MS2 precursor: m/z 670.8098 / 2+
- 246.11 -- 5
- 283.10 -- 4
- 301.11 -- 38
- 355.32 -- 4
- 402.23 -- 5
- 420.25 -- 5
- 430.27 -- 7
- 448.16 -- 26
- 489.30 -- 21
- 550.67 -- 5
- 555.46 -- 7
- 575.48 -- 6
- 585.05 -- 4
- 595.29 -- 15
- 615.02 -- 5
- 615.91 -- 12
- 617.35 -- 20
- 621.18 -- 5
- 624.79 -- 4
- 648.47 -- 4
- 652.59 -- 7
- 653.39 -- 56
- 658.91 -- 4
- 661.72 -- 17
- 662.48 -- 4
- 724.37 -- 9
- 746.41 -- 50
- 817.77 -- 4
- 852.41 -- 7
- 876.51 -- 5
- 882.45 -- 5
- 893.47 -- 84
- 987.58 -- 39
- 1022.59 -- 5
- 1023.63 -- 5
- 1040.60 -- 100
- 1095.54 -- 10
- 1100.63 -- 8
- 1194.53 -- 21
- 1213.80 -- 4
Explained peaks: 1040.60 (y(8)) | 893.47 (y(7)) | 746.41 (y(6)) | 301.11 (b(2)) | 448.16 (b(3)) | 489.30 (y(4)) | 1194.53 (b(9)) | 617.35 (y(5)) | 661.72 (parent-H2O++) | 595.29 (b(4)) | 1095.54 (b(8)) | 724.37 (b(5)) | 430.27 (b(3)-H2O) | 852.41 (b(6)) | 420.25 (a(3)) | 246.11 (y(2)) | 876.51 (y(7)-NH3) | 1022.59 (y(8)-H2O) | 585.05 (y(9)++) | 283.10 (b(2)-H2O)
Ranked matches:
1) (+57.02)-DQFFEQNEVK	more likely than not
2) D(+57.02)QFFEQNEVK	less likely
Organism: Bacillus subtilis

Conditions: The sample was taken from Bacillus subtilis subsp. subtilis str. 168. Experimental condition: strain: 168 trp+; material: cells; extract: trypsin digest; method: LTQ Orbitrap Elite, CID. enzyme=trypsin. The fragments were produced by CID. Fragment tolerance: 0.5 m/z.